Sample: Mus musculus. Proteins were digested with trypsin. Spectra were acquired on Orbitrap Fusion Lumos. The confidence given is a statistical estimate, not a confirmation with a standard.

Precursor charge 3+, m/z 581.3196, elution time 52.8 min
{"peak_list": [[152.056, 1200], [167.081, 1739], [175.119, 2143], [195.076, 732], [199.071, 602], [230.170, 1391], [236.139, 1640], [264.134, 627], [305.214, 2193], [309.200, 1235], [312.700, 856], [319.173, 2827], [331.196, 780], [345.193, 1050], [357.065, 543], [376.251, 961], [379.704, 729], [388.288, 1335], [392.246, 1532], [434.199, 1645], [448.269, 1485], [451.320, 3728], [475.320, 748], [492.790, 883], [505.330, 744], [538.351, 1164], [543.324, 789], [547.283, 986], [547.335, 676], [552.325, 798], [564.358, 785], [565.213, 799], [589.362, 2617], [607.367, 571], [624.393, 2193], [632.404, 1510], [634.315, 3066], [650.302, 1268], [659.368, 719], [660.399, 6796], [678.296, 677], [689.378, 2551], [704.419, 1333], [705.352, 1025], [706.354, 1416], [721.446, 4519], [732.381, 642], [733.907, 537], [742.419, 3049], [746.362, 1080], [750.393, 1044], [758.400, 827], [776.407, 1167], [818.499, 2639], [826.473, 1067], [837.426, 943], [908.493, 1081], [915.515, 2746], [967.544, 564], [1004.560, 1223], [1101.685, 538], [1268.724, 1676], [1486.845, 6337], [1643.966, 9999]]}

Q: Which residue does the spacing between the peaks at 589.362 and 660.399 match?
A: gap=71.037; residue=alanine (A); residue mass=71.037

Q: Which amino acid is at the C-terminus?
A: R, that is, arginine.

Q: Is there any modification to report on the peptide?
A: Yes, list a TMTpro tag on the N-terminus and phosphorylation on S7.

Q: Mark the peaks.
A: 175.119 is y1 | 305.214 is tag ion | 312.700 is y5 2+ | 376.251 is b1 | 475.320 is b2 | 492.790 is y9-H3PO4 2+ | 547.335 is int. PPPVR | 589.362 is b4 | 607.367 is y5-NH3 | 624.393 is y5 | 632.404 is a5 | 634.315 is y12 2+ | 660.399 is b5 | 704.419 is y6-NH3 | 721.446 is y6 | 818.499 is y7 | 826.473 is b7-H3PO4 | 1268.724 is y13-H3PO4

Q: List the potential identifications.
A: [TMTpro]-AVGGAPS[Phospho]PPPPVRR, probability 0.99

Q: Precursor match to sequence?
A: Using the theoretical m/z of 581.3193, one obtains an error of +0.5 ppm.

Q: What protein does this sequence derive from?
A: TBC1 domain family member 10B (Tbc1d10b, Q8BHL3), residues 658 to 671.